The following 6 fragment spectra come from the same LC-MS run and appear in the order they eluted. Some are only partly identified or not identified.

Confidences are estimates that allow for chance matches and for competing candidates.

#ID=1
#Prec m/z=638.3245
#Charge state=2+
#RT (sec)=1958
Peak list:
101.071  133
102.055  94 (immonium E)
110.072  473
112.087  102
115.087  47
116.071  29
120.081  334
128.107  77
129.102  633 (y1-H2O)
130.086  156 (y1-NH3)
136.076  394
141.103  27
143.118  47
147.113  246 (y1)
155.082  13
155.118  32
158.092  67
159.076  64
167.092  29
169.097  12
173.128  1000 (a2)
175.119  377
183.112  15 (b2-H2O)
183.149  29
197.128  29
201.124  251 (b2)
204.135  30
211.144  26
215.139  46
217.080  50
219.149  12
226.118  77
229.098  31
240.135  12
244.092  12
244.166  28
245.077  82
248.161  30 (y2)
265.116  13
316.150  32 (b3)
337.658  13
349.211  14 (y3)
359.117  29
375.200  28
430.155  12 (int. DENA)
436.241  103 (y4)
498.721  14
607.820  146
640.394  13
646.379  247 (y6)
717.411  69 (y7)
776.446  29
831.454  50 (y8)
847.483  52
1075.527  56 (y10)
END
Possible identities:
1) SIDENAPLSTTK (0.99)
Calculated mass: 1274.6354 Da
Cleavages seen: 9 of 11
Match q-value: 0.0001

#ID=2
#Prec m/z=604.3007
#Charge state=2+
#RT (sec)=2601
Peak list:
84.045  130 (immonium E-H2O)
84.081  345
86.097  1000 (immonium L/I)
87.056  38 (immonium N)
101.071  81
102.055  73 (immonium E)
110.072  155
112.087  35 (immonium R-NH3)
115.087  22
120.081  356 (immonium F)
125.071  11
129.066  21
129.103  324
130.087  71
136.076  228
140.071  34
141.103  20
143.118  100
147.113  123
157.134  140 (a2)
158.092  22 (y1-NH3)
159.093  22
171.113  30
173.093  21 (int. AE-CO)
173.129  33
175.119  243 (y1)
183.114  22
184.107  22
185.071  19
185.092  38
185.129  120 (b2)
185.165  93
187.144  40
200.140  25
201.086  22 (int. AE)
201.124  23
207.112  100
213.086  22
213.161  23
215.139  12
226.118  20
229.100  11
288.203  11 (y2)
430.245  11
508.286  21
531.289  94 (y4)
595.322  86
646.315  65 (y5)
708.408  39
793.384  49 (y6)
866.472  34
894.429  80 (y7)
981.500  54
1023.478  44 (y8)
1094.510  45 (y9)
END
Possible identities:
1) IAETFDENIR (0.99)
Calculated mass: 1206.5881 Da
Cleavages seen: 8 of 9
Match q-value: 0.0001

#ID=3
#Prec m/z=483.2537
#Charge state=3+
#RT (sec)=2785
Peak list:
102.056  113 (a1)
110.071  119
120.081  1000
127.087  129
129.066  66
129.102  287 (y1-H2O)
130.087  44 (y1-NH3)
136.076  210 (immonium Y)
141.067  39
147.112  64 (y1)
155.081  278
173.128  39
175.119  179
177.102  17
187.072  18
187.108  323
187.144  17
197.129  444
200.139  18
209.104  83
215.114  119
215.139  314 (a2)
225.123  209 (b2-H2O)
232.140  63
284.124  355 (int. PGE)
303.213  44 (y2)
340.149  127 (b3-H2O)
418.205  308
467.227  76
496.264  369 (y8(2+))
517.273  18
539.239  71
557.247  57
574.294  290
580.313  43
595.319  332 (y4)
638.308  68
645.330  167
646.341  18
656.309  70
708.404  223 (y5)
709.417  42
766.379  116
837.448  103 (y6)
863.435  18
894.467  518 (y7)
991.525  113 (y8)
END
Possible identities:
1) ELDVPGEIYERK (0.50)
2) EIDVPGEIYERK (0.50)

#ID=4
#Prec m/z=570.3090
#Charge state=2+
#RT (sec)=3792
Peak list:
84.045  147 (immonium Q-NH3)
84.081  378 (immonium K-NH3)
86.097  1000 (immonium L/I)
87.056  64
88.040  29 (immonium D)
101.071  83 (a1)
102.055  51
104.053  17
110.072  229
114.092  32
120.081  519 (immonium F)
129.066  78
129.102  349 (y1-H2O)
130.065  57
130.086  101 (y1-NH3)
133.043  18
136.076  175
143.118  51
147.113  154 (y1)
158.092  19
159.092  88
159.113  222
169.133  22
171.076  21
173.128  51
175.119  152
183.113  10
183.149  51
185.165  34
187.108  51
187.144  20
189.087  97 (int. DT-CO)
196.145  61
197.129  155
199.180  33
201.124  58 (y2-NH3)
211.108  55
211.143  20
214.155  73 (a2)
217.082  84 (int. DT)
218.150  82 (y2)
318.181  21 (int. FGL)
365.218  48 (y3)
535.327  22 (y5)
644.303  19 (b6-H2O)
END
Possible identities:
1) QIDTFGLFAK (0.90)
Calculated mass: 1138.6023 Da
Cleavages seen: 4 of 9
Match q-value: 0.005

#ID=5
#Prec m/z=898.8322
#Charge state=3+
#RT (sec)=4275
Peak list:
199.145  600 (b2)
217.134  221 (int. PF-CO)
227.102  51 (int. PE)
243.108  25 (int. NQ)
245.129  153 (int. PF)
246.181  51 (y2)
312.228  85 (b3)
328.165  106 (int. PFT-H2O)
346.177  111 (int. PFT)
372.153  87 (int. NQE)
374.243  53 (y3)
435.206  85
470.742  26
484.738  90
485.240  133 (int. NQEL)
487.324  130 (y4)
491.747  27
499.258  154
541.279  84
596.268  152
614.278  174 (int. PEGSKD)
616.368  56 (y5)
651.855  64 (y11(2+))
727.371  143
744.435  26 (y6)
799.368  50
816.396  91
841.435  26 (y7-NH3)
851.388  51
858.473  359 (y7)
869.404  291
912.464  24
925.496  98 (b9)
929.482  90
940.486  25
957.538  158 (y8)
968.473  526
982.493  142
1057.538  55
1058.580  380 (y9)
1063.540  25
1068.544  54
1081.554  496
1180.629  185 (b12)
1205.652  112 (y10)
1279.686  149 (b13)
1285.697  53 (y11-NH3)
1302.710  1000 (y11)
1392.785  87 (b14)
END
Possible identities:
1) VVLPEGSKDPSAVLPFTVNQELQVK (0.99)
Calculated mass: 2693.4640 Da
Cleavages seen: 15 of 24
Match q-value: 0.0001

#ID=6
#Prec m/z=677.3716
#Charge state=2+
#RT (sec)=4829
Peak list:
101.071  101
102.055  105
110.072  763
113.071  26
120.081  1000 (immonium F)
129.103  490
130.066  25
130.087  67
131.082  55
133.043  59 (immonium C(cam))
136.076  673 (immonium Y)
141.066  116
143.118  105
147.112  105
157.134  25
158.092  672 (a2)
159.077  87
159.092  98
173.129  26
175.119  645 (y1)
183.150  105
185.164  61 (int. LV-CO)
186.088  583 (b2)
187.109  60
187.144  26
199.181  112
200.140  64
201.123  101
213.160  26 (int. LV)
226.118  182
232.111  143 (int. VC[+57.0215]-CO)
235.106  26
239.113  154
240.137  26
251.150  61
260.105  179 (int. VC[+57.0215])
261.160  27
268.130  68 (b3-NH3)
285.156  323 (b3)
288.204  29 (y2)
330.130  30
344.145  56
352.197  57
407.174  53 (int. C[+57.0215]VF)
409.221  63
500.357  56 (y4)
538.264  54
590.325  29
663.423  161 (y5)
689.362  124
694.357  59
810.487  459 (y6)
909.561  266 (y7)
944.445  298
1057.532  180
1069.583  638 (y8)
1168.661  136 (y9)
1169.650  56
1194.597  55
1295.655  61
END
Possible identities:
1) NAVC[+57.0215]VFYLVLR (0.99)
Calculated mass: 1352.7275 Da
Cleavages seen: 8 of 10
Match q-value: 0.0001

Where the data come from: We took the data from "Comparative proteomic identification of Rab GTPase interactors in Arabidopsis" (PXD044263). Organism(s): Arabidopsis thaliana. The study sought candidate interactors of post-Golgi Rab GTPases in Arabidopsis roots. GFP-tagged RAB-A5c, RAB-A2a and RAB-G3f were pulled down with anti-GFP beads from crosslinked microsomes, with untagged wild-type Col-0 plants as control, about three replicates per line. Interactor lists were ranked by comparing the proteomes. Liquid-grown seedling roots treated with NAA; DTSSP crosslinking, microsome solubilisation in CHAPS, anti-GFP magnetic bead co-IP; short SDS-PAGE, in-gel trypsin digestion; C18 nanoLC 60 min gradient, Q Exactive HF, top-12 HCD. Recorded for this sample: strain: Col-0; material: roots; treatment: naphthyl acetic acid; dose: 5 µM; time: 3 days after treatment (17 days growth); medium: 0.3x Murashige and Skoog, 1% sucrose, liquid; extract: anti-GFP co-immunoprecipitation of crosslinked microsomes. Digestion of the proteins employed trypsin.